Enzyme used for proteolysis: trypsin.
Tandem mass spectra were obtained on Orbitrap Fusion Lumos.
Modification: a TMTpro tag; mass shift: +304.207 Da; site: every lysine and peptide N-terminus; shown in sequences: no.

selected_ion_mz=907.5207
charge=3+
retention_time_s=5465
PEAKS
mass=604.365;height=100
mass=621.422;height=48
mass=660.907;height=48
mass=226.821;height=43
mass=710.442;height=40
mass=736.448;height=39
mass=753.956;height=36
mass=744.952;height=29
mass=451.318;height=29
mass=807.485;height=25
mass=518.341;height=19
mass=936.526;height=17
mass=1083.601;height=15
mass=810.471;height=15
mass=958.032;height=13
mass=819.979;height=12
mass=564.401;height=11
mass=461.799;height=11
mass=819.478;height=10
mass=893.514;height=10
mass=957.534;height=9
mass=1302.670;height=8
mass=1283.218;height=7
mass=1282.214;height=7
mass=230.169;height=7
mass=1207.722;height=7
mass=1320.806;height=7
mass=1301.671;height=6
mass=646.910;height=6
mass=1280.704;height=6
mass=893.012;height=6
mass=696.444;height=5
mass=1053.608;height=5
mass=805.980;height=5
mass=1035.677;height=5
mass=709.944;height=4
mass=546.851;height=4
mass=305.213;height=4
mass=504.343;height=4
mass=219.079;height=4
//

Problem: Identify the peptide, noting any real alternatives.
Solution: KNAIGDIVSMFEAN[Deamidated]GLK (prob. 0.99)

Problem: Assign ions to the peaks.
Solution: 219.08 [internal SM], 305.21 [tag ion], 451.32 [y1], 461.80 [b3 2+], 518.34 [b4 2+], 546.85 [b5 2+], 564.40 [y2], 604.37 [b6 2+], 621.42 [y3], 660.91 [b7 2+], 710.44 [b8 2+], 736.45 [y4], 744.95 [b9-H2O 2+], 753.96 [b9 2+], 807.49 [y5], 810.47 [b10-H2O 2+], 819.48 [b10 2+], 819.98 [b10 2+ iso1], 893.01 [b11 2+], 893.51 [b11 2+ iso1], 936.53 [y6], 957.53 [b12 2+], 958.03 [b12 2+ iso1], 1035.68 [b4], 1083.60 [y7], 1207.72 [b6], 1301.67 [y9], 1302.67 [y9 iso1], 1320.81 [b7]